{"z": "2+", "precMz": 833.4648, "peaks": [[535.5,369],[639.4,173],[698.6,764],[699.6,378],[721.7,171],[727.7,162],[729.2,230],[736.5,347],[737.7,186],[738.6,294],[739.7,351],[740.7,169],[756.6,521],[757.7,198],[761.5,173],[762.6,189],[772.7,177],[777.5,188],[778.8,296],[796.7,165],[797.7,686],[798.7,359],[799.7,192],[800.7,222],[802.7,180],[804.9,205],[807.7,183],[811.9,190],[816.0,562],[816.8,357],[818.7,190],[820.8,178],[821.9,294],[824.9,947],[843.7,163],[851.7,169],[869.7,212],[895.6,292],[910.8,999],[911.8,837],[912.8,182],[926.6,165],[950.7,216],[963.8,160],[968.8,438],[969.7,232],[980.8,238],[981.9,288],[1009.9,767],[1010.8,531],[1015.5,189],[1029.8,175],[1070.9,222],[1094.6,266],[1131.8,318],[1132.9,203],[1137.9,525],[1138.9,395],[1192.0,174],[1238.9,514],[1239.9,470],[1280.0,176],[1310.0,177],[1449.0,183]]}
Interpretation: GLADATQVLVYFAVAK [99%]
Monoisotopic mass: 1664.9138 Da
Mass error: +0.8 ppm
Matched intensity: 55%
From protein: Uncharacterized protein (SELMODRAFT_166437, D8QYR7)
Location: 84-99
Precursor neutral mass: 1664.915 Da
Peak annotations:
535.5 → y5
639.4 → b7-H2O
698.6 → y6
699.6 → y6+i
738.6 → b8-H2O
756.6 → b8
757.7 → b8+i
797.7 → y7
798.7 → y7+i
824.9 → parent-H2O²⁺
851.7 → b9-H2O
869.7 → b9
910.8 → y8
950.7 → b10-H2O
968.8 → b10
969.7 → b10+i
1009.9 → y9
1010.8 → y9+i
1131.8 → b11
1132.9 → b11+i
1137.9 → y10
1138.9 → y10+i
1238.9 → y11
1239.9 → y11+i
1310.0 → y12
1449.0 → b14

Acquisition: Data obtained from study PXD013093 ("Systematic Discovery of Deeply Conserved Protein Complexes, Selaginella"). The sample was sourced from Selaginella moellendorffii. Experimental condition: run type: fraction series; material: green tissue; extract: native protein extract, size exclusion chromatography; fraction: SEC fraction 26. Proteins were subjected to digestion with trypsin. Mass spectrometer used: Orbitrap Fusion Lumos. Low-resolution MS/MS; allow 0.5 m/z on fragment masses.